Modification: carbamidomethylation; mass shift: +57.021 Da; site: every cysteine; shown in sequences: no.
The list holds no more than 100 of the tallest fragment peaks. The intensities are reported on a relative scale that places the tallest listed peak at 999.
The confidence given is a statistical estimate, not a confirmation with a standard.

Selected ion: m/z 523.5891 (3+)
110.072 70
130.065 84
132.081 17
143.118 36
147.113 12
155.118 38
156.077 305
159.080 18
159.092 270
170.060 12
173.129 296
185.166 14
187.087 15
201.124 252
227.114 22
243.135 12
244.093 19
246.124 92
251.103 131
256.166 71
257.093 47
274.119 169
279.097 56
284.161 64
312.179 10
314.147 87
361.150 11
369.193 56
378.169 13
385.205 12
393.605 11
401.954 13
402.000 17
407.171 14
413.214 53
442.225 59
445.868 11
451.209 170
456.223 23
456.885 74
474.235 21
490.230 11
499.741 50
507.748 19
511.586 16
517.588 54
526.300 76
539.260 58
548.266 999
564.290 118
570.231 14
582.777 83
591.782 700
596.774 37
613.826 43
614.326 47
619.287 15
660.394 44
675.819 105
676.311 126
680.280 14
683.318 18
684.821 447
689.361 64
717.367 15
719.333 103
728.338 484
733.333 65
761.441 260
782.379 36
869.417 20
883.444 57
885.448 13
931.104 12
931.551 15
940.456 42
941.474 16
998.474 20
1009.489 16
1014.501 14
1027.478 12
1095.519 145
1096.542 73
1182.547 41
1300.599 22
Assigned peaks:
  156.077 y1
  227.114 y2
  314.147 y3
  413.214 y4
  526.300 y5
  689.361 y6
  883.444 y8
  442.225 y8++
  998.474 y9
  499.741 y9++
  1095.519 y10
  548.266 y10++
  1182.547 y11
  591.782 y11++
  684.821 y12++
  456.885 y12+++
  728.338 y13++
  201.124 b2
  474.235 b4
  539.260 y10-H2O++
  582.777 y11-H2O++
  675.819 y12-H2O++
  719.333 y13-H2O++
  369.193 b3-H2O
  456.223 b4-H2O
  173.129 a2
  517.588 precursor-H2O+++
  246.124 internal SW-CO
  274.119 internal SW
  361.150 internal SWS
  407.171 internal PDGH
  570.231 internal PDGHY
  683.318 internal PDGHYL
  110.072 H immonium
  159.092 W immonium
Peptide call: LSWSPDGHYLVSAH (99%)
Formula: C72H101N19O21
Monoisotopic mass: 1567.7419 Da
Share of listed intensity explained: 73%
Bond coverage: 12 of 13
Precursor neutral mass: 1567.745 Da

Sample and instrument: The sample under study is from Homo sapiens. Frag. method: HCD.